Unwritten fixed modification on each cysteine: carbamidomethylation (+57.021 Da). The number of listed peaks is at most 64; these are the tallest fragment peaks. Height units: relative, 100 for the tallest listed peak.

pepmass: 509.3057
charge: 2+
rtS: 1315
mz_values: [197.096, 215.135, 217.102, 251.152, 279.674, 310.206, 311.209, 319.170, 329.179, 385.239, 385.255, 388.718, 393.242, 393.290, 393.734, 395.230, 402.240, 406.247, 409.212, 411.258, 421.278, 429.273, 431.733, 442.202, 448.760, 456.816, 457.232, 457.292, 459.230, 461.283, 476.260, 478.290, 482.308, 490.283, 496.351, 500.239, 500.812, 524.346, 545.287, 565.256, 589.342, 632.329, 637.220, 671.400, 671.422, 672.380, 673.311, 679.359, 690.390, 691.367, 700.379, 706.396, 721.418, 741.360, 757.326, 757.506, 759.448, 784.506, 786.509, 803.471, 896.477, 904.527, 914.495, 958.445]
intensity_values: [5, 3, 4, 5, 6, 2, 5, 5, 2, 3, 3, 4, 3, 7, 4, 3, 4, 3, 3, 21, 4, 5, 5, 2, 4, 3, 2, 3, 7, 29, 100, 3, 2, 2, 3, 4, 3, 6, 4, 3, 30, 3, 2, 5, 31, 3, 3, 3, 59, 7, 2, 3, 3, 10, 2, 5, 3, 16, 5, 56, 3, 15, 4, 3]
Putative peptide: LTLTIPFGR (very high, 99%)
Chemical formula: C48H80N12O12
Calculated monoisotopic mass: 1016.6019 Da
Precursor error: -4.9 ppm
Share of listed intensity explained: 55%
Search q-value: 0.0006
Species: Akkermansia muciniphila
Neutral mass: 1016.597 Da
Marked peaks: b3-H2O 310.206, y7-H2O++ 393.242, y7++ 402.240, b4-H2O 411.258, b4 429.273, y4-NH3 459.230, y4 476.260, b5-H2O 524.346, y5 589.342, y6-H2O 672.380, y6 690.390, y7 803.471, y8 904.527

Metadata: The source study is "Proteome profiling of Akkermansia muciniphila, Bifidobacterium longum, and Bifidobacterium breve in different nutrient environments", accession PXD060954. Sample organism: Akkermansia muciniphila ATCC BAA-835. Conditions of this sample: strain: ATCC BAA-835; treatment: monoculture; medium: BHI base medium; material: cell pellet; time: 24 h. Digestion: trypsin. For these measurements the instrument was timsTOF Pro.